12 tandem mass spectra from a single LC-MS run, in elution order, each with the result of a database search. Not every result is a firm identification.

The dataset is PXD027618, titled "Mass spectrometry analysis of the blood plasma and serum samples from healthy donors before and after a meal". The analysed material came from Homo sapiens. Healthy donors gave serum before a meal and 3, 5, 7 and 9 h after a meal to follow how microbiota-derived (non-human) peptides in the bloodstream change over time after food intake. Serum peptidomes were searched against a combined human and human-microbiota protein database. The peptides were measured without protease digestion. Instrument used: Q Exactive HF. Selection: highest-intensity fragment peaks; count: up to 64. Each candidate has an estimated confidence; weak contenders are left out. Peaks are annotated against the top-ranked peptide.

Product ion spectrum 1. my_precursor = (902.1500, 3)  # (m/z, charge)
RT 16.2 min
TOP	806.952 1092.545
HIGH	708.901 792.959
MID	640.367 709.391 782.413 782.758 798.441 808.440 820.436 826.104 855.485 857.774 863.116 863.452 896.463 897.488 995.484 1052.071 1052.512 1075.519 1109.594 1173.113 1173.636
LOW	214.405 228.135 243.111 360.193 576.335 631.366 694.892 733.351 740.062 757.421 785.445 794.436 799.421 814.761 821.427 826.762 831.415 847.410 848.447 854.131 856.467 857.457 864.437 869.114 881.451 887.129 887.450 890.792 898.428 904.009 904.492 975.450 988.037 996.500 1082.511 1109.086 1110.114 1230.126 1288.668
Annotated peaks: 806.952: b(13)++ | 1092.545: y(10) | 708.901: b(11)++ | 896.463: p-NH3+++ | 1075.519: y(10)-NH3 | 855.485: b(14)++ | 1052.071: b(18)++ | 995.484: y(9) | 798.441: b(13)-NH3++ | 1109.594: b(19)++ isotope | 1173.113: b(20)++ | 640.367: b(10)++ | 243.111: internal QN | 988.037: b(17)++ | 757.421: b(12)++ | 1109.086: b(19)++ | 904.009: b(15)++ | 898.428: y(8) | 1288.668: y(12) | 228.135: y(2)-H2O | 360.193: y(3) | 631.366: b(10)-H2O++ | 576.335: b(9)++
Top hit: REKPRVQEKQHPVPPPAQNQNQV
Confidence: very high, 99%
Runners-up: none close

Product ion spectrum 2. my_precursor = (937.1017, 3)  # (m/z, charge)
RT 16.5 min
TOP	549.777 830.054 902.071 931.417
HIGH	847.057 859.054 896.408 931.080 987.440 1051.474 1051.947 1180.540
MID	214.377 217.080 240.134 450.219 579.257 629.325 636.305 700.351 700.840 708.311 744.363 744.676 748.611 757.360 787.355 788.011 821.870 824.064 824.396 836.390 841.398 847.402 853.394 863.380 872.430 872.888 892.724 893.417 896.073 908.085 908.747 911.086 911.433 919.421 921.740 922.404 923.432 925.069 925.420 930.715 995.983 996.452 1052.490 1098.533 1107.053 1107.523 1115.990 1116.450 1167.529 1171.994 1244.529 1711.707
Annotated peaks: 931.417: p-NH3+++ | 549.777: b(9)++ | 987.440: b(17)++ | 1180.540: b(20)++ | 450.219: y(4) | 821.870: b(14)++ | 700.351: b(12)++ | 836.390: y(7) | 579.257: y(5) | 1107.523: b(19)-NH3++ | 1167.529: y(10) | 708.311: y(6) | 217.080: y(2)-H2O | 1098.533: b(9) | 757.360: b(13)++
Top hit: LPSRRMQNDTAENETTEKEEKSES
Confidence: high, 90%
Runners-up: none close

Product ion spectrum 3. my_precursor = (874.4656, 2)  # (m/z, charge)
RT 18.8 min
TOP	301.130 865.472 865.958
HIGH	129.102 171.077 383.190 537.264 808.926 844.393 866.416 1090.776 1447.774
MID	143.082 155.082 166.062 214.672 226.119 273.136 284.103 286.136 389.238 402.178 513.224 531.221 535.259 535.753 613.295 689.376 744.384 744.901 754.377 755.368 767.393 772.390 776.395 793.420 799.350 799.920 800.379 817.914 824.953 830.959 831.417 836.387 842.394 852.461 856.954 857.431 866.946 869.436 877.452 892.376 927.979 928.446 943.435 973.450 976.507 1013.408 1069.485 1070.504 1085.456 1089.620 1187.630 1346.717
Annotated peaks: 301.130: b(2) | 865.958: p-NH3++ | 865.472: p-H2O++ | 1447.774: y(13) | 808.926: b(14)++ | 799.920: b(14)-H2O++ | 877.452: y(8) | 1089.620: y(10) | 772.390: b(6) | 402.178: b(3) | 976.507: y(9) | 273.136: a(2) | 744.384: b(13)++ | 776.395: y(7) | 389.238: y(3) | 531.221: b(4) | 1187.630: b(10) | 1346.717: y(12) | 689.376: y(6) | 754.377: b(6)-H2O | 755.368: b(6)-NH3
Top hit: YHTEKLVTSKGDKEL
Confidence: very high, 99%
Runners-up: none close

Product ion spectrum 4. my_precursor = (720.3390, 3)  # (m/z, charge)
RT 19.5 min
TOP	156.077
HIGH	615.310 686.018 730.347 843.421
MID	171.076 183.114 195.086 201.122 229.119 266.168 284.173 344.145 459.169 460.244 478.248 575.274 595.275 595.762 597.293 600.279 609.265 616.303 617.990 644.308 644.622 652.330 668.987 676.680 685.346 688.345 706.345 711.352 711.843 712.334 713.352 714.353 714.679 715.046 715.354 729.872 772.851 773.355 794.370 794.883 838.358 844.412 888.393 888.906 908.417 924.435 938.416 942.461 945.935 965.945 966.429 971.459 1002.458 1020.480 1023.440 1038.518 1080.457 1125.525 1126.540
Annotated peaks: 156.077: y(1) | 615.310: y(5) | 730.347: y(6) | 843.421: y(7) | 966.429: b(8) | 459.169: b(4) | 1002.458: b(18)++ | 609.265: b(11)++ | 1023.440: b(9) | 729.872: y(13)++ | 460.244: y(4)-H2O | 652.330: y(12)-H2O++ | 773.355: b(14)++ isotope | 706.345: b(13)-H2O++ | 201.122: a(2) | 229.119: b(2) | 965.945: y(17)++ | 478.248: y(4) | 344.145: b(3) | 908.417: y(16)++ | 284.173: y(2) | 794.370: y(14)++ | 712.334: y(6)-H2O | 1080.457: b(10) | 195.086: internal GH | 938.416: b(17)++ | 838.358: b(7) | 597.293: y(11)++ | 772.851: b(14)++
Top hit: LDDDLEHQGGHVLDHGHKH
Confidence: very high, 99%
Runners-up: none close

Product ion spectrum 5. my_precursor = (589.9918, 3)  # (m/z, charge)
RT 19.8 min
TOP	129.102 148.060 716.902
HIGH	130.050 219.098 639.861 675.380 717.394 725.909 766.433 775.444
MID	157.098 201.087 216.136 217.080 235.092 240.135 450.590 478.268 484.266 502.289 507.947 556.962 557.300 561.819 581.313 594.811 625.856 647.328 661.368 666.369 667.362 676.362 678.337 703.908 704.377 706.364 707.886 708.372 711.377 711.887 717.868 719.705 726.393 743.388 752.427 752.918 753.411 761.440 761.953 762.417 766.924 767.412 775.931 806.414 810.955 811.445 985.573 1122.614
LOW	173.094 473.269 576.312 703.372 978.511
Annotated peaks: 148.060: y(1) | 716.902: b(15)-H2O++ | 129.102: a(2) | 219.098: y(2) | 717.394: b(15)-NH3++ | 725.909: b(15)++ | 675.380: b(14)++ | 766.433: b(16)-H2O++ | 639.861: b(13)++ | 130.050: y(1)-H2O | 775.444: b(16)++ | 766.924: b(16)-NH3++ | 810.955: b(17)++ | 561.819: b(11)++ | 201.087: y(2)-H2O | 985.573: b(10) | 216.136: a(3) | 581.313: b(12)-H2O++ | 1122.614: b(11) | 666.369: b(14)-H2O++ | 157.098: b(2) | 173.094: internal AT | 473.269: b(5)
Top hit: VGSKTKEGVVHGVATVAE
Confidence: very high, 99%
Runners-up: none close

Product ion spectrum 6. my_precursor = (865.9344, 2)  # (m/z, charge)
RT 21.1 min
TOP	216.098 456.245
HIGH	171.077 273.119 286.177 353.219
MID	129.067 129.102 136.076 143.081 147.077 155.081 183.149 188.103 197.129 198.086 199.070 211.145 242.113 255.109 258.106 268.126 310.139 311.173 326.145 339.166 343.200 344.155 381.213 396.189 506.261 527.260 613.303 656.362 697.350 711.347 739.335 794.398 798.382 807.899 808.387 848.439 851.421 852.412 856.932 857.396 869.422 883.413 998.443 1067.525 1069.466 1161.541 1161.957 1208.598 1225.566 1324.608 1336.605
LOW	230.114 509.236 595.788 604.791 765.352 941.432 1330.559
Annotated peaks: 310.139: y(2) | 852.412: b(7)-NH3 | 506.261: y(4) | 851.421: b(7)-H2O | 147.077: y(1) | 869.422: b(7) | 856.932: p-H2O++ | 1067.525: b(9) | 1208.598: b(11)-NH3 | 739.335: b(6)-NH3 | 129.067: y(1)-H2O | 136.076: immonium Y | 613.303: b(11)++ | 604.791: b(11)-NH3++
Top hit: QQQPHHIPTSAPVYQ
Confidence: high, 90%
Runners-up: none close

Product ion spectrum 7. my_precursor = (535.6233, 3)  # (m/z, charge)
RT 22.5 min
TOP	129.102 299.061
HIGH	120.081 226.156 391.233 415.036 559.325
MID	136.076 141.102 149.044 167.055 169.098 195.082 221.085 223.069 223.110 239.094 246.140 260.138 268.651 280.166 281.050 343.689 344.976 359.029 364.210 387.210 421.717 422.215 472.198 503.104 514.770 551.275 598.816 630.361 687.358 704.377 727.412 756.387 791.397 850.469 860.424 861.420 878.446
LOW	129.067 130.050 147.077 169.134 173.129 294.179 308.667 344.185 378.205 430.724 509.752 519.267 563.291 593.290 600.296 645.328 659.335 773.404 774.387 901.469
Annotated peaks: 391.233: y(3) | 120.081: immonium F | 559.325: y(5) | 727.412: y(7) | 422.215: b(4)-NH3 | 268.651: b(5)++ | 514.770: b(11)-H2O++ | 598.816: b(13)-H2O++ | 260.138: b(5)-NH3++ | 687.358: b(7)-NH3 | 861.420: b(9)-NH3 | 860.424: b(9)-H2O | 280.166: y(5)++ | 343.689: b(7)-H2O++ | 364.210: y(7)++ | 878.446: b(9) | 704.377: b(7) | 630.361: y(6) | 387.210: b(8)-H2O++ | 519.267: b(5)-NH3 | 901.469: y(9) | 430.724: b(9)-H2O++ | 294.179: y(2) | 773.404: b(8)-H2O | 563.291: b(12)-H2O++ | 344.185: b(7)-NH3++ | 308.667: b(6)-NH3++ | 774.387: b(8)-NH3
Top hit: QPRGPPASSPAPAPKF
Confidence: high, 90%
Runners-up: none close

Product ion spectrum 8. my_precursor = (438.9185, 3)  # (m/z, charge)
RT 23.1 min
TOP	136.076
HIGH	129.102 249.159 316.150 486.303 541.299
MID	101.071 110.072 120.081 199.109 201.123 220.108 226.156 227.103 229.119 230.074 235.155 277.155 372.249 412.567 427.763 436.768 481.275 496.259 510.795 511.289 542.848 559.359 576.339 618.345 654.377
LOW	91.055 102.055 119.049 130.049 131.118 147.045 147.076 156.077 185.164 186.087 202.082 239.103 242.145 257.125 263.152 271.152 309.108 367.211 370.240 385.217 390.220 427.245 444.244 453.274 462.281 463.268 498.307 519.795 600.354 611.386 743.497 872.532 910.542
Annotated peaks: 136.076: immonium Y | 316.150: y(3) | 249.159: a(2) | 541.299: y(5) | 227.103: internal PE | 511.289: y(10)-NH3++ | 226.156: internal PK | 510.795: y(10)-H2O++ | 576.339: y(11)++ | 101.071: immonium Q | 199.109: internal PE-CO | 654.377: y(6) | 277.155: b(2) | 102.055: immonium E | 271.152: y(5)++ | 910.542: y(9) | 427.245: b(8)-H2O++ | 519.795: y(10)++ | 186.087: internal QG | 257.125: internal QGA | 385.217: internal QGAK | 444.244: y(4)
Top hit: YLQGAKIPKPEA
Confidence: very high, 99%
Runners-up: none close

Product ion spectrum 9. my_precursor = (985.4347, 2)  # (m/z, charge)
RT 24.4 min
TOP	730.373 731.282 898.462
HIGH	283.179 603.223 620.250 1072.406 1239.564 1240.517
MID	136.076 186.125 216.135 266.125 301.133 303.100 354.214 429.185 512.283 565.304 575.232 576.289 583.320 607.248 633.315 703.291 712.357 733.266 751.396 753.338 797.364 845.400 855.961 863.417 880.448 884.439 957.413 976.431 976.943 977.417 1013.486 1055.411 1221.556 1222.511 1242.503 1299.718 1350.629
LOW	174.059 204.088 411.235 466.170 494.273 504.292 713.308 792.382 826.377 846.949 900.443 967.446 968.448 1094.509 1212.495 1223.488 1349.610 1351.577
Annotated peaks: 731.282: b(5) | 730.373: y(8) | 898.462: y(10) | 1240.517: b(10) | 1239.564: y(13) | 1072.406: b(8) | 603.223: b(4) | 283.179: internal PGK | 266.125: internal HQ | 512.283: internal PGKAGT | 303.100: b(2) | 575.232: a(4) | 1350.629: y(14)-NH3 | 429.185: internal YHQ | 703.291: a(5) | 712.357: y(8)-H2O | 354.214: internal APGK | 576.289: y(6) | 976.431: p-H2O++ | 880.448: y(10)-H2O | 136.076: immonium Y | 1013.486: y(11) | 797.364: b(14)++ | 1221.556: y(13)-H2O | 186.125: internal GK | 633.315: y(7) | 411.235: internal PGKAG | 466.170: b(3) | 174.059: b(1) | 1212.495: a(10) | 1223.488: b(10)-NH3 | 1349.610: y(14)-H2O
Top hit: [Acetyl]-MEYHQPEDPAPGKAGTAE
Confidence: very high, 99%
Runners-up: none close

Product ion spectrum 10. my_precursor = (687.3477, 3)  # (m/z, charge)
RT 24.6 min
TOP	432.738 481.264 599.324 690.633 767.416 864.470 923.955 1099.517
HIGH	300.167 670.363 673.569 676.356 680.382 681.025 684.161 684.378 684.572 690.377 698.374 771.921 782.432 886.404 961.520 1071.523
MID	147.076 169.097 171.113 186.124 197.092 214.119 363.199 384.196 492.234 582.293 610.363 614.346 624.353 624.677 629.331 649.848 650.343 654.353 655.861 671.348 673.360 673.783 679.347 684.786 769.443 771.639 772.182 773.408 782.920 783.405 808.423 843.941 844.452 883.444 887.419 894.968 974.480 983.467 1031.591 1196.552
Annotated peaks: 767.416: y(8) | 1099.517: b(10) | 432.738: y(9)++ | 481.264: y(10)++ | 923.955: y(18)++ | 864.470: y(9) | 599.324: y(6) | 1071.523: a(10) | 300.167: y(6)++ | 670.363: y(7) | 961.520: y(10) | 214.119: b(2) | 883.444: b(8) | 169.097: internal PA | 614.346: b(5) | 582.293: y(6)-NH3 | 186.124: a(2) | 197.092: b(2)-NH3
Top hit: VNPFRPGDSEPPPAPGAQRA
Confidence: high, 90%
Runners-up: none close

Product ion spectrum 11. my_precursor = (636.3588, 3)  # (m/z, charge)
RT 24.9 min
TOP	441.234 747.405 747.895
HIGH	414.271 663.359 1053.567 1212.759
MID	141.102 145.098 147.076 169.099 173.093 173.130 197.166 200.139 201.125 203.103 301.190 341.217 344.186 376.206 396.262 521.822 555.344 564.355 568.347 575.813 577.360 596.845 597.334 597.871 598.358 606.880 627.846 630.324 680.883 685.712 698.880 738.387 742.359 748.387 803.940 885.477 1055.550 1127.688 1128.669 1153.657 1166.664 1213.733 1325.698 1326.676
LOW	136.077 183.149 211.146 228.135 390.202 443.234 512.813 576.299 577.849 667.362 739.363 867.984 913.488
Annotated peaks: 747.405: y(14)++ | 441.234: y(4) | 414.271: b(4) | 663.359: y(12)++ | 803.940: y(15)++ | 396.262: b(4)-H2O | 564.355: b(6)-H2O | 698.880: y(13)++ | 301.190: b(3) | 200.139: internal AK | 1325.698: y(12) | 169.099: internal PA | 145.098: a(2) | 173.093: b(2) | 141.102: internal PA-CO | 344.186: y(3) | 738.387: y(14)-H2O++ | 201.125: internal SI | 173.130: internal SI-CO | 867.984: y(16)++ | 183.149: internal LP-CO | 211.146: internal LP
Top hit: TAKLPAPSIDRSTKPPLD
Confidence: high, 90%
Runners-up: none close

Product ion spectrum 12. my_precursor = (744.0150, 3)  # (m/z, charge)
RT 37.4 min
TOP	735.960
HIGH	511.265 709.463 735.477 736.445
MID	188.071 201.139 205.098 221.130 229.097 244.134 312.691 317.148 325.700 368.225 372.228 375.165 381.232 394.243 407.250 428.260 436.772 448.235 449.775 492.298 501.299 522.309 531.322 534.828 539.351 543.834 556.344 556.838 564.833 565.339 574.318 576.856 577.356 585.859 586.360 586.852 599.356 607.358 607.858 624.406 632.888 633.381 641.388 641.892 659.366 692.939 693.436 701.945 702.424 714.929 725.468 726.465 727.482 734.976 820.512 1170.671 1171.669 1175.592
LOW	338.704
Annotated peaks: 1175.592: b(10)
Top hit: ARVKEEGYELPYNPATDDY
Confidence: low, 60%
Runners-up: none close